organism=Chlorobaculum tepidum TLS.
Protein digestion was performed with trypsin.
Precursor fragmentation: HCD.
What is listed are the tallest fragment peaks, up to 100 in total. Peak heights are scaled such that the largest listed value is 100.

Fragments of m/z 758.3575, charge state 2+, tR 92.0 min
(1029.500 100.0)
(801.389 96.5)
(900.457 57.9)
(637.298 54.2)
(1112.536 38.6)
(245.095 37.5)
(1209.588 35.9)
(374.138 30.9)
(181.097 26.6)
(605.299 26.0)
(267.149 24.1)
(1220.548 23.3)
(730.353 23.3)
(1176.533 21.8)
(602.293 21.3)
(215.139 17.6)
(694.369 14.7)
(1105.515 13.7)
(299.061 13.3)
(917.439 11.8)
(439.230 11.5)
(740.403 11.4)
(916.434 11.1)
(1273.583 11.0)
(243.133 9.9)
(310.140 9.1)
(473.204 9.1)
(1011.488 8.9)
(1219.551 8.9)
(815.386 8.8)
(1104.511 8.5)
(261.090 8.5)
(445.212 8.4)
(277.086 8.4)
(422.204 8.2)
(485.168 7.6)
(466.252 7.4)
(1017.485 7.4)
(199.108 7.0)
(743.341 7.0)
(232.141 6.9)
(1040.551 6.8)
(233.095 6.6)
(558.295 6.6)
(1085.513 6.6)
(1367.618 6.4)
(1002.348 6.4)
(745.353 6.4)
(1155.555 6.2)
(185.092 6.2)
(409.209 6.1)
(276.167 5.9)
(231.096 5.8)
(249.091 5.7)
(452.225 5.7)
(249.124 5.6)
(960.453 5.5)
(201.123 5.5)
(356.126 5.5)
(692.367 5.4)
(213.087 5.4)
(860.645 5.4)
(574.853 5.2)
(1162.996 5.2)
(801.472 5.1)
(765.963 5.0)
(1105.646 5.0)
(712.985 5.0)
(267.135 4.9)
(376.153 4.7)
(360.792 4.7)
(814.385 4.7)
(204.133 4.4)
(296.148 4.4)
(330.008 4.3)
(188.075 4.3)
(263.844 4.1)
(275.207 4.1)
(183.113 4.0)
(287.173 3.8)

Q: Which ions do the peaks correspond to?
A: a2 215.139, b2 243.133, int(PM[Oxidation]) 245.095, int(M[Oxidation]E-CO) 249.091, y2 276.167, int(M[Oxidation]E) 277.086, int(EPM[Oxidation]-H2O) 356.126, int(EPM[Oxidation]) 374.138, int(M[Oxidation]EV) 376.153, y3-NH3 422.204, y3 439.230, int(PM[Oxidation]EV) 473.204, y4 602.293, y10-CH4SO++ 605.299, y10++ 637.298, y5 730.353, y6 801.389, y7 900.457, y8-H2O 1011.488, y8 1029.500, y9-CH4SO 1112.536, y9 1176.533, y10-CH4SO 1209.588, y10 1273.583

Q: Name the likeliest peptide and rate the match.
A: IEPM[Oxidation]EVAQYYTR, probability 99%